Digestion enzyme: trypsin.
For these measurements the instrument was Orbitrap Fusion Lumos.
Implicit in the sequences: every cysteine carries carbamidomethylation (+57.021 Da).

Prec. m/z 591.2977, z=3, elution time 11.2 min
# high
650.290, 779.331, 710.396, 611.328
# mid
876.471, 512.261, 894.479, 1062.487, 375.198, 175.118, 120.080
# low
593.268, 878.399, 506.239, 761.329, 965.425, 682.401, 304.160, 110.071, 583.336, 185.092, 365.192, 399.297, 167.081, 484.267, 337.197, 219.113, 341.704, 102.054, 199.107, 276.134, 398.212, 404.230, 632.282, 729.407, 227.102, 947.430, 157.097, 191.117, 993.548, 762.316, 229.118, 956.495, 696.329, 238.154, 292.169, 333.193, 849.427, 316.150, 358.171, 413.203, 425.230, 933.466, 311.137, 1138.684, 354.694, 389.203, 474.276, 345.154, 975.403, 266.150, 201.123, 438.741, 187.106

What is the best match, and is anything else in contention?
{"GGLHFVVPSVEGSMAER": 0.99}

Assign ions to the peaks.
y1 (175.118), y2 (304.160), y3 (375.198), y4 (506.239), y5 (593.268), y6 (650.290), y7 (779.331), y8 (878.399), y9 (965.425), y10 (1062.487), b4 (365.192), b5 (512.261), b6 (611.328), b7 (710.396), b8(2+) (404.230), b9 (894.479), b10 (993.548), y3-NH3 (358.171), y6-H2O (632.282), y7-H2O (761.329), y9-H2O (947.430), b9-H2O (876.471), b9-H2O(2+) (438.741), a4 (337.197), a5 (484.267), a6 (583.336), a7 (682.401), internal-PS-CO (157.097), internal-PS-H2O (167.081), internal-PS (185.092), internal-SV (187.106), internal-VE-CO (201.123), internal-VE (229.118), internal-SVE (316.150), internal-PSVE (413.203), imm(E) (102.054), imm(H) (110.071), imm(F) (120.080)

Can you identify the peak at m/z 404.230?
m/z 404.230 is due to b8(2+), that is, the first 8 residues (GGLHFVVP), charge 2+.

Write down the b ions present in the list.
b4, b5, b6, b7, b8, b9 and b10.

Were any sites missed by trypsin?
The peptide contains none.

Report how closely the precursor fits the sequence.
Since the calculated m/z is 591.2980, the error works out to -0.6 ppm.